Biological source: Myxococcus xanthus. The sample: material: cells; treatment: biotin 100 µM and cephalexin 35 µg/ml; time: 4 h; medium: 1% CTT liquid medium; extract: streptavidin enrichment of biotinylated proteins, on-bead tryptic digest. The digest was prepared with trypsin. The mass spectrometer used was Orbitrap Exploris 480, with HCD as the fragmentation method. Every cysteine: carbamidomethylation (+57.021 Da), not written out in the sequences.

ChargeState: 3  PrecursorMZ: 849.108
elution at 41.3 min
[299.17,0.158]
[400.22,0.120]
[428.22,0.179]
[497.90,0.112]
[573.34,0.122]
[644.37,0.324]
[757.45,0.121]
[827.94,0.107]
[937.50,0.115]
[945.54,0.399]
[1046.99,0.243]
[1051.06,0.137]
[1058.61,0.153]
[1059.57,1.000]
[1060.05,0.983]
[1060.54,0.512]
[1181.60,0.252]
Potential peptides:
- LANEPFSDQDEKLLSTIAGEVLR	0.90
Mods: none; Explained intensity: 58%; Backbone bonds with an ion: 8 of 22; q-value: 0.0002; Observed mass: 2544.302 Da; Residues the ladder does not order: L1-N3, P5-F6, S7-L13, S15-T16, G19-R23
Interpreted peaks:
299.17 → b3
400.22 → a4
428.22 → b4
573.34 → y5
644.37 → y6
757.45 → y7
827.94 → y15-NH3 2+
937.50 → y17 2+
945.54 → y9
1051.06 → y19-NH3 2+
1058.61 → y10
1059.57 → y19 2+